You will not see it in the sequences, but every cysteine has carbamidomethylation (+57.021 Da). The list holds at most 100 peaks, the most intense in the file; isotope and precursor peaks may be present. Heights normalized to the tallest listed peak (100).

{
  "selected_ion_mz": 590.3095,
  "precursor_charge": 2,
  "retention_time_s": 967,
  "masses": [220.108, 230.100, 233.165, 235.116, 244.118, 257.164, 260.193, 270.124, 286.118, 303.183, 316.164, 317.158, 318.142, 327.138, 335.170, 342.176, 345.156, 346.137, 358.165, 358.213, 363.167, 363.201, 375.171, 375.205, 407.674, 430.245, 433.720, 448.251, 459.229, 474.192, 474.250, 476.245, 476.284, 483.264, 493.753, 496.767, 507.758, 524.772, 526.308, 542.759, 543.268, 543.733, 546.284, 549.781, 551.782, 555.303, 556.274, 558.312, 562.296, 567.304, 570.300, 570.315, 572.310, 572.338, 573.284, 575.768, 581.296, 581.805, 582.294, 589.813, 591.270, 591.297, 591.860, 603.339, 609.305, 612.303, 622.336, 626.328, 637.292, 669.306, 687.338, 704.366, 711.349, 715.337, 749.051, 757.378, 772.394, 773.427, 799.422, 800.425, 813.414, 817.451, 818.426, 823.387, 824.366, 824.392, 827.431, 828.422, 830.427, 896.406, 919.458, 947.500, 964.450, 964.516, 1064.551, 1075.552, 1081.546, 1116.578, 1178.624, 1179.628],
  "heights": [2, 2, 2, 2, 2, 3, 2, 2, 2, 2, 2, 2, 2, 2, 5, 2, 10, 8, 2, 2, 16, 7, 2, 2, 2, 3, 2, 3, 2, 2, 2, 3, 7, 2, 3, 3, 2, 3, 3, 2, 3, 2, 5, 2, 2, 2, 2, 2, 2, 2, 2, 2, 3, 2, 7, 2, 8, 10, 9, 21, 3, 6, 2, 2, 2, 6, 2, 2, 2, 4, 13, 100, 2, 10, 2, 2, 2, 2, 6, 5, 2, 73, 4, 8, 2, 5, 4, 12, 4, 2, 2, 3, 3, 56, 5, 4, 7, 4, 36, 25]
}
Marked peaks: 363.201: y_3 +TSR, 476.284: y_4 +L, 704.366: y_6 +NN, 817.451: y_7 +I, 964.516: y_8 +F, 363.167: b_3 +NTF, 476.245: b_4 +I, 572.310: y_5-H2O, 687.338: y_6-NH3, 947.500: y_8-NH3, 474.250: y_8-NH3++, 524.772: y_9-NH3++, 345.156: b_3-H2O, 346.137: b_3-NH3, 459.229: b_4-NH3, 799.422: b_7-H2O, 335.170: a_3, 581.296: prec-H2O++, 581.805: prec-NH3++, 342.176: INN internal, 375.205: FIN internal, 800.425: b_7-H2O iso1
Candidates, best first: {"NTFINNLTSR": "99%"}
Bonds covered: 5 of 9 | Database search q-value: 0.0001 | Order taken from the database: N1-T2, T8-R10

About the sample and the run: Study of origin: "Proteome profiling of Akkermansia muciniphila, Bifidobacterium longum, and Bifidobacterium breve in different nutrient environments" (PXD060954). The sample under study is from Akkermansia muciniphila ATCC BAA-835. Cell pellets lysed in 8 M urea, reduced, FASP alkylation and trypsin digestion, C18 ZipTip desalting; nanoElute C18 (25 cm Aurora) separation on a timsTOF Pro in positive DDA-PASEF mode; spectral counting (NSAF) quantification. The sample: strain: ATCC BAA-835; treatment: monoculture; medium: BHI base medium; material: cell pellet; time: 24 h. The digest was prepared with trypsin. These spectra were measured on timsTOF Pro.